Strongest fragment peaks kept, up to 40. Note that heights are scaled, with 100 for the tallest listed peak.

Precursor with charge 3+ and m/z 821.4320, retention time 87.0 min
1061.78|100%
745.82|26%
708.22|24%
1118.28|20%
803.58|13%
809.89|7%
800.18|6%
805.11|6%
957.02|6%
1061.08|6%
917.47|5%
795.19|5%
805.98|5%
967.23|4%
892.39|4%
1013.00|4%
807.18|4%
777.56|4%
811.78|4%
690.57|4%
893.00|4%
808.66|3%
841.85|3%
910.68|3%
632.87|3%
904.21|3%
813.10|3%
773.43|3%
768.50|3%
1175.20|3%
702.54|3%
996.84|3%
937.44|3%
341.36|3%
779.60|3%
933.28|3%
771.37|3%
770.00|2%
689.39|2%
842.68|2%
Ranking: {"INLPIQTFSALNFRETSPEQ(+0.98)R": "40%", "INLPIQTFSALN(+0.98)FRETSPEQR": "35%"}
Too few site-determining ions to place the modification firmly.
Observed mass: 2461.274 Da
Labelled peaks, taking the likeliest candidate: y18 2+ 1061.78; y19 3+ 745.82; y18 3+ 708.22; y19 2+ 1118.28; b17 2+ 967.23; y15 2+ 892.39; y17 2+ 1013.00; b14 2+ 808.66; y14 2+ 841.85; y10 2+ 632.87; y13 2+ 768.50; y20 2+ 1175.20; b3 341.36; y11 2+ 689.39

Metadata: Sample: Mus musculus. Proteins were subjected to digestion with trypsin. Run on LTQ Orbitrap Elite, fragmented with CID. Fragment masses are of low resolution, good to about 0.5 m/z.